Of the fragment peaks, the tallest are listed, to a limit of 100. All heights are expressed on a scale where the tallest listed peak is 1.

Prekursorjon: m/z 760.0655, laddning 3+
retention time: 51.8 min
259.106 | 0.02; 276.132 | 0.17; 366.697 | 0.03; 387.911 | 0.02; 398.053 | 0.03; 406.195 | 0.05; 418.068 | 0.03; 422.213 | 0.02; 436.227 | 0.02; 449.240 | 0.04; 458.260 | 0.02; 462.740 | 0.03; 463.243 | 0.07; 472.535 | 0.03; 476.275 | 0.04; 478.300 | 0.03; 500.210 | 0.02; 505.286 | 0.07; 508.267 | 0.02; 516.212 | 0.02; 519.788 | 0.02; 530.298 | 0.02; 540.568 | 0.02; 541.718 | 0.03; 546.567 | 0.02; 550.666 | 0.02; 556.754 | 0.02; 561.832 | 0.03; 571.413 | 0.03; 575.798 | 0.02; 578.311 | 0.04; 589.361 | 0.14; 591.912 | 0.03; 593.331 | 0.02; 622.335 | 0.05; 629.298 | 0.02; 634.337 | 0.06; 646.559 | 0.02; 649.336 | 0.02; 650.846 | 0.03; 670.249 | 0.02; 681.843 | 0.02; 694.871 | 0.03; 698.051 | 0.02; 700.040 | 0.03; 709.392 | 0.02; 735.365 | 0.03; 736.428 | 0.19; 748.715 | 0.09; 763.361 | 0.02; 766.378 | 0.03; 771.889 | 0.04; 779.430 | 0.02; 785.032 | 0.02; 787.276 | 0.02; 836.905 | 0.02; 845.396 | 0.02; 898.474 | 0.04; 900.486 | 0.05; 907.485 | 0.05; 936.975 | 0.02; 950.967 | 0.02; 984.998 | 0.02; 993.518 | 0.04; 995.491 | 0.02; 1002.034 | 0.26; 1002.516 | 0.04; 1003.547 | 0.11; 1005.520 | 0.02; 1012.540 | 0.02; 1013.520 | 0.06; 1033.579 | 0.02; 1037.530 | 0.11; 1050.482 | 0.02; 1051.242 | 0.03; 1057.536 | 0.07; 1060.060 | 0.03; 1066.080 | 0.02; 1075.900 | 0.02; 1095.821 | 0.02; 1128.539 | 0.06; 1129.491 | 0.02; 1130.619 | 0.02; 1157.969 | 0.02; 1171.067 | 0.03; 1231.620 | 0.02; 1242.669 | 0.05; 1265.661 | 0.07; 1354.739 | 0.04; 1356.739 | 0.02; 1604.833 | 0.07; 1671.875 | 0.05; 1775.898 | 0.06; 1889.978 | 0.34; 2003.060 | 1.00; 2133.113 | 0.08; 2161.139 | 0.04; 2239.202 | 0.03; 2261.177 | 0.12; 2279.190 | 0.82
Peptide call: FQINGNHLILDNYFLTDIK [almost certain]
PTMs: none
Formula: C106H160N26O30
Calculated monoisotopic mass: 2277.1794 Da
Error: -2.1 ppm
Share of listed intensity explained: 46%
Cleavages seen: 11 of 18
Protein match: Phage shock protein C (PspC) family protein (SAMN05444388_103178, A0A1M5KR65)
Location: 441-459
Taxon: Flavobacterium johnsoniae
Precursor neutral mass: 2277.175 Da
Residues whose order the peaks leave open: G5-H7, N12-Y13, T16-K19
Annotated peaks: y4+ 476.275; y5+ 589.361; y6+ 736.428; y8+ 1013.520; y9+ 1128.539; y11+ 1354.739; y15+ 1775.898; y16+ 1889.978; y17+ 2003.060; y17++ 1002.034; y18++ 1066.080; b2+ 276.132; b7++ 406.195; b8++ 462.740; b11+ 1265.661; b13++ 771.889; y4-H2O+ 458.260; y16-NH3++ 936.975; y17-NH3++ 993.518; b2-NH3+ 259.106; b12-NH3++ 681.843; b13-NH3++ 763.361; b14-NH3++ 836.905; b18-H2O++ 1057.536; int(GNHL) 422.213

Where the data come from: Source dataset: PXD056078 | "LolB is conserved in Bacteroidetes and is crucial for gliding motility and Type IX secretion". The sample is from Flavobacterium johnsoniae. The proteins underwent trypsin digestion. Instrument of acquisition: timsTOF Pro.